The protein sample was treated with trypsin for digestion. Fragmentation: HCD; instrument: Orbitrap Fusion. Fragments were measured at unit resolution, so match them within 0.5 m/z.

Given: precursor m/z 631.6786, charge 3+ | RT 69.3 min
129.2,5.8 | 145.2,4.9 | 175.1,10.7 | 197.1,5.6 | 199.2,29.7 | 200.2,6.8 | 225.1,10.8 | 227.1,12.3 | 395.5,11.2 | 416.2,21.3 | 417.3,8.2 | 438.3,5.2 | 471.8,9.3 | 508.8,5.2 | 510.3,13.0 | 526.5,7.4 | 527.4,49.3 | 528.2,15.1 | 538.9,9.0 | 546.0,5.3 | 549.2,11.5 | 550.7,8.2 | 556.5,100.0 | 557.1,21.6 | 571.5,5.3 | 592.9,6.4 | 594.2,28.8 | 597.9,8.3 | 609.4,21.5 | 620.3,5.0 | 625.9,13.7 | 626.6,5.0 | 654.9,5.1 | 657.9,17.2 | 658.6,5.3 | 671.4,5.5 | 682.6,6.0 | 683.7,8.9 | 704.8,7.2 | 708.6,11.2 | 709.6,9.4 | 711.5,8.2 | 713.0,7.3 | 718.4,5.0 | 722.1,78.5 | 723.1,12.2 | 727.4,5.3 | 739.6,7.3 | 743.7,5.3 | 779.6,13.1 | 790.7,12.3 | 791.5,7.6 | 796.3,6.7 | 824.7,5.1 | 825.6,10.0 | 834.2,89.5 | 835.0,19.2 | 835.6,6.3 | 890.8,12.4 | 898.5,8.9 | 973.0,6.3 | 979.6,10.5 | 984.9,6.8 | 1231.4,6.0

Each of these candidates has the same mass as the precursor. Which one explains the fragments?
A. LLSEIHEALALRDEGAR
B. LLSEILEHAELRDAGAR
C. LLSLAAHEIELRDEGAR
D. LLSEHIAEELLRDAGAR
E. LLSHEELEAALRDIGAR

E fits best. Matched b and y ions by option: 9 for A, 8 for B, 10 for C, 7 for D and 13 for E.

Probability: 0.99
Identified fragments: 175.1 (y1) | 199.2 (a2) | 227.1 (b2) | 416.2 (y4) | 417.3 (y4 isotope) | 471.8 (y9^2) | 527.4 (y14^3 or y10-H2O^2) | 556.5 (y15^3) | 592.9 (y11^2) | 594.2 (y16^3) | 625.9 (prec-H2O^3) | 713.0 (y13-H2O^2) | 722.1 (y13^2) | 739.6 (b13^2) | 790.7 (y14^2) | 834.2 (y15^2) | 890.8 (y16^2)